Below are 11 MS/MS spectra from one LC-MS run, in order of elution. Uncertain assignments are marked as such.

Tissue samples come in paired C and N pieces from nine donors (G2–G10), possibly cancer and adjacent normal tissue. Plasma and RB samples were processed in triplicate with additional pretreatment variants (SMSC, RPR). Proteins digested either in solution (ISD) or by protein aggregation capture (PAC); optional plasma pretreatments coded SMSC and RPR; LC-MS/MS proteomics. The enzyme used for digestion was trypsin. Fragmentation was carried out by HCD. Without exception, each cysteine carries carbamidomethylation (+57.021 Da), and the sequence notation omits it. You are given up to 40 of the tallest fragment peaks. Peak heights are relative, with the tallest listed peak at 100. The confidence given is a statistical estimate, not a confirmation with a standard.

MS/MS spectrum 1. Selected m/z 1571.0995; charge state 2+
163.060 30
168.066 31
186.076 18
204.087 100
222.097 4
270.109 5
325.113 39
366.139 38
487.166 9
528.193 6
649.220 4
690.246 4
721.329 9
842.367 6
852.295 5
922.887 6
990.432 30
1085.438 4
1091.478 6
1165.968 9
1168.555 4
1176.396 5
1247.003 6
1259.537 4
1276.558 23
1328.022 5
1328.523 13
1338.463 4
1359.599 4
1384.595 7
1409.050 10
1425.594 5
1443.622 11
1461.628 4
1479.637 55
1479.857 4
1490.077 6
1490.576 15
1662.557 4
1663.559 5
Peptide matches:
* NATPGDTGAGCQK carrying about 1865 Da of N-glycan of unsettled composition | 90%
Fragment ions:
- HexNAc oxonium, 204.087
- Y1, 1479.637
- HexHexNAc oxonium, 366.139
- HexNAc-2H2O oxonium, 168.066
- y10, 990.432
- Y0, 1276.558
- HexNAc-H2O oxonium, 186.076
- y7, 721.329
- y11, 1091.478
- Hex2HexNAc oxonium, 528.193
- b10, 842.367
- Y3 2+, 922.887
- b3-NH3, 270.109

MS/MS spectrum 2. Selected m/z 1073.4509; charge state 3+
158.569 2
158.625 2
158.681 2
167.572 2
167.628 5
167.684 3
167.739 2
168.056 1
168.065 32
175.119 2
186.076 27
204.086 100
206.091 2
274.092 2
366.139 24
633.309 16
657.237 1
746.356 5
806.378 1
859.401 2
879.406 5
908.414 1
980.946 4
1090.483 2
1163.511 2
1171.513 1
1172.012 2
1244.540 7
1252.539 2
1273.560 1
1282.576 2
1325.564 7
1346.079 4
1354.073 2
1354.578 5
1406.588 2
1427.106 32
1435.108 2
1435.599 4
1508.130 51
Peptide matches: no confident match

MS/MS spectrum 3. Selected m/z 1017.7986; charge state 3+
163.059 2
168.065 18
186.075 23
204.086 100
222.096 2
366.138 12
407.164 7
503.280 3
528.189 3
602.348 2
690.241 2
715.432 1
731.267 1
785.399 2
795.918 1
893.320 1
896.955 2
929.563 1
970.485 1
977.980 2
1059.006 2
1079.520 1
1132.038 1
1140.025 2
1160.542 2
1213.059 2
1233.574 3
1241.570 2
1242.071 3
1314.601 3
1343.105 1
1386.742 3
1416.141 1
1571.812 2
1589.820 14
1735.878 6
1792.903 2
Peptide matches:
* EVNDTLLVNELK plus an N-glycan near 1664 Da; its composition is open, taking the precursor as the M+1 isotope peak | 90%
Fragment ions:
- HexNAc oxonium, 204.086
- HexNAc-H2O oxonium, 186.075
- HexNAc-2H2O oxonium, 168.065
- Y1, 1589.820
- HexHexNAc oxonium, 366.138
- y4, 503.280
- Hex2HexNAc oxonium, 528.189
- Y0, 1386.742
- Y4 2+, 1059.006
- Y2 2+, 896.955
- Y2, 1792.903
- Y5 2+, 1140.025
- y5, 602.348
- Y3 2+, 977.980
- b7, 785.399
- y6, 715.432
- y8, 929.563

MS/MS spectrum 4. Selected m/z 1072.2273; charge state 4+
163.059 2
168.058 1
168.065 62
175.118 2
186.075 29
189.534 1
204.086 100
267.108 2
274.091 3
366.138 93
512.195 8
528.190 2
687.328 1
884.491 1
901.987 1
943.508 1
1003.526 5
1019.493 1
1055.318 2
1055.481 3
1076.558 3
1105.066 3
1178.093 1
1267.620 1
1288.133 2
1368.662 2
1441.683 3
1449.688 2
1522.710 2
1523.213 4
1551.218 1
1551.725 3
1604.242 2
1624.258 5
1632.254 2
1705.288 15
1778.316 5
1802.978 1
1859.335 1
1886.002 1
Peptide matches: unknown

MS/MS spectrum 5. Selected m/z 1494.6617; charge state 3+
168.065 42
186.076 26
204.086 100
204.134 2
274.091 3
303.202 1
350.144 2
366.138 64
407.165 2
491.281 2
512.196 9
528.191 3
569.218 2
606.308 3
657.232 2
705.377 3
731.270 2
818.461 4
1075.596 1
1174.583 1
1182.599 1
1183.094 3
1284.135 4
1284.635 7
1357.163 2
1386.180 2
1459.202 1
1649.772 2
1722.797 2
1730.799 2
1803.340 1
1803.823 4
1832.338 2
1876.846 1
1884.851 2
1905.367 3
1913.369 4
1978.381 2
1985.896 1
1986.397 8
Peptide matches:
* GLTLQNSQWM[Oxidation]NGTVIVDSTVGK carrying about 2118 Da of N-glycan of unsettled composition | 90%
Fragment ions:
- HexNAc oxonium, 204.086
- HexHexNAc oxonium, 366.138
- HexNAc-2H2O oxonium, 168.065
- HexNAc-H2O oxonium, 186.076
- HexHexNAcFuc oxonium, 512.196
- Y1 2+ M+1, 1284.635
- Y1 2+, 1284.135
- y8, 818.461
- Hex2HexNAc oxonium, 528.191
- y7, 705.377
- y6, 606.308
- Y0 2+ M+1, 1183.094
- y2, 204.134
- y5, 491.281
- Y1+Fuc 2+, 1357.163
- Y0 2+, 1182.599
- y3, 303.202
- y11, 1075.596

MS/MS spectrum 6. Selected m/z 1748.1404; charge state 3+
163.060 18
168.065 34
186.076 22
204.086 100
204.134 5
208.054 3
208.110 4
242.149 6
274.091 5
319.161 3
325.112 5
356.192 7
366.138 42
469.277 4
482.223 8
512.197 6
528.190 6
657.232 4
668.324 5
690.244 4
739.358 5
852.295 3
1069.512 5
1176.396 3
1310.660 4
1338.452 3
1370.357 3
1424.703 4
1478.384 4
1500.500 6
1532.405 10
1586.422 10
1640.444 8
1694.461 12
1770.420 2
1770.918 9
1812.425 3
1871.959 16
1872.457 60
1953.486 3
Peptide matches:
* IQNILSEKPTVTTVYANNGSVLQGSSVASVYDGK, glycosylated (about 1703 Da of glycan, composition uncertain) | 90%
Fragment ions:
- HexNAc oxonium, 204.086
- Y1 2+ M+1, 1872.457
- HexHexNAc oxonium, 366.138
- HexNAc-2H2O oxonium, 168.065
- HexNAc-H2O oxonium, 186.076
- Y1 2+, 1871.959
- Y0 2+ M+1, 1770.918
- y4, 482.223
- b3, 356.192
- b2, 242.149
- Hex2HexNAc oxonium, 528.190
- y6, 668.324
- y2, 204.134
- y11, 1069.512
- y7, 739.358
- y13, 1310.660
- b4, 469.277
- y3, 319.161
- Y0 2+, 1770.420

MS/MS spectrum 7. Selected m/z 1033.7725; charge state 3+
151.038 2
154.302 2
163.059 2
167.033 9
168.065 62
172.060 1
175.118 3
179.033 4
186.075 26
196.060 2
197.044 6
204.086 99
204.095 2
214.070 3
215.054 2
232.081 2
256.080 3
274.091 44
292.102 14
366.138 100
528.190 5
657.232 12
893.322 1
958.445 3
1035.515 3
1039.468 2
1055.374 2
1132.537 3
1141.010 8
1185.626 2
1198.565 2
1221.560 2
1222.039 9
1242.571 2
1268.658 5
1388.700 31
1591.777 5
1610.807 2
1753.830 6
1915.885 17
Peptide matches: unassigned

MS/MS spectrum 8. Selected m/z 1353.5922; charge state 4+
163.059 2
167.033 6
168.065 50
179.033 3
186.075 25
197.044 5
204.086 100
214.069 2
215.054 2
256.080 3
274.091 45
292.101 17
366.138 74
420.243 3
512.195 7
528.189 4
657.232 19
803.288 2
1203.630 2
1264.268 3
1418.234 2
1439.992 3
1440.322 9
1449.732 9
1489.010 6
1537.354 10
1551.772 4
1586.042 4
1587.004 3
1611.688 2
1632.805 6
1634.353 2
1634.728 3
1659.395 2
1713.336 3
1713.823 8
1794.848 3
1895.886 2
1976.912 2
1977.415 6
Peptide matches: no confident match

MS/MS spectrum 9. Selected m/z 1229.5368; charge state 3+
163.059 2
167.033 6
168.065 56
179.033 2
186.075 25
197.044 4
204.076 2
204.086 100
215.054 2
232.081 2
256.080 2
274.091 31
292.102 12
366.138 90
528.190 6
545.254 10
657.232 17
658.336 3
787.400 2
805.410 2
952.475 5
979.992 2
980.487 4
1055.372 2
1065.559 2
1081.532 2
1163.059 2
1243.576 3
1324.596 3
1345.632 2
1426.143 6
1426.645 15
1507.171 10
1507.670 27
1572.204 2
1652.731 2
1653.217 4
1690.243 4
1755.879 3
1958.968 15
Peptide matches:
* YLGNATAIFFLPDEGK with an N-glycan of about 1931 Da, composition not settled | 90%
Fragment ions:
- HexNAc oxonium, 204.086
- HexHexNAc oxonium, 366.138
- HexNAc-2H2O oxonium, 168.065
- HexNAc-H2O oxonium, 186.075
- Y1, 1958.968
- y5, 545.254
- Hex2HexNAc oxonium, 528.190
- y8, 952.475
- Y4 2+, 1243.576
- Y5 2+, 1324.596
- Y0, 1755.879
- y6, 658.336
- y7, 805.410
- y9, 1065.559
- b10-NH3, 1081.532
- Y1 2+, 979.992
- b8-NH3, 787.400

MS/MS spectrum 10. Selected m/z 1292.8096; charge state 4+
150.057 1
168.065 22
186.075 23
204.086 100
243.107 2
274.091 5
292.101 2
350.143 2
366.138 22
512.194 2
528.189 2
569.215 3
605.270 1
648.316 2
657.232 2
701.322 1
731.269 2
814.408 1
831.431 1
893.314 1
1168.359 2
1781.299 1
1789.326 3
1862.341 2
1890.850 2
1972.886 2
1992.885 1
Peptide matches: none found

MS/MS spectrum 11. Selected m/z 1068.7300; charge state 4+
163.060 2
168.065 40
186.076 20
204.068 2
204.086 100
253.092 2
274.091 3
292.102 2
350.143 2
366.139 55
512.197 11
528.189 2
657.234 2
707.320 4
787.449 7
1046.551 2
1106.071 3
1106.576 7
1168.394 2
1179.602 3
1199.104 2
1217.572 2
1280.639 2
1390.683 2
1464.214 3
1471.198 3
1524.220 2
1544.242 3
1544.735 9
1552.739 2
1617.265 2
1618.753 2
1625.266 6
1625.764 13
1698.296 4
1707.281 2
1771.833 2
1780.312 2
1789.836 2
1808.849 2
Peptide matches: no confident match